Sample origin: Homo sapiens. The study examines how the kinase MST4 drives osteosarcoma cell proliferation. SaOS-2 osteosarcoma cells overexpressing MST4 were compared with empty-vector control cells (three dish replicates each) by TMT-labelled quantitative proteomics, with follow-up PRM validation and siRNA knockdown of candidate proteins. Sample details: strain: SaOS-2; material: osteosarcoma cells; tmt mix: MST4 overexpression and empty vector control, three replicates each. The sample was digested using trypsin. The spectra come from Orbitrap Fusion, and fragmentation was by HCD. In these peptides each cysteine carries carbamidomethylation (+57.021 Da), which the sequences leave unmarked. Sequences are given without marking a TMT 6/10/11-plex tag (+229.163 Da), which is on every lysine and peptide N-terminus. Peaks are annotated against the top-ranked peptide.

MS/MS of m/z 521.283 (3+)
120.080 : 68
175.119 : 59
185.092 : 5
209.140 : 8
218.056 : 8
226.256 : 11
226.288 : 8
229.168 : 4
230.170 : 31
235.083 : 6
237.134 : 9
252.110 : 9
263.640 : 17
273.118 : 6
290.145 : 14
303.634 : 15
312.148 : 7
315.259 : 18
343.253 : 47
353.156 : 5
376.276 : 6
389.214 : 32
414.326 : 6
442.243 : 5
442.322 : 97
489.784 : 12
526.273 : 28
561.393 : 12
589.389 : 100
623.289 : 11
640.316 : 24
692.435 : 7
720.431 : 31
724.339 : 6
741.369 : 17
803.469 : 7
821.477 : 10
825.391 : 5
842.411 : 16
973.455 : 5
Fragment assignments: 120.080 [imm(F)]; 175.119 [y1]; 209.140 [HV-CO internal]; 230.170 [cleaved tag]; 237.134 [HV internal]; 252.110 [NH internal]; 263.640 [y4++]; 273.118 [y2-NH3]; 290.145 [y2]; 312.148 [y5-NH3++]; 315.259 [a1]; 343.253 [b1]; 353.156 [TNH internal]; 389.214 [y3]; 414.326 [a2]; 442.322 [b2]; 526.273 [y4]; 561.393 [a3]; 589.389 [b3]; 623.289 [y5-NH3]; 640.316 [y5]; 692.435 [a4]; 720.431 [b4]; 724.339 [y6-NH3]; 741.369 [y6]; 803.469 [b5-H2O]; 821.477 [b5]; 825.391 [y7-NH3]; 842.411 [y7]; 973.455 [y8]
Likeliest peptide: IVFMTTNHVDR - 99%
Elemental formula: C66[13C]4H113N18[15N]O19S
Monoisotopic mass: 1560.8285 Da
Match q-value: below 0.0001
Protein: Mitochondrial chaperone BCS1 (BCS1L, Q9Y276)
Position in protein: 326-336
Protein's organism: Homo sapiens
Neutral mass: 1560.827 Da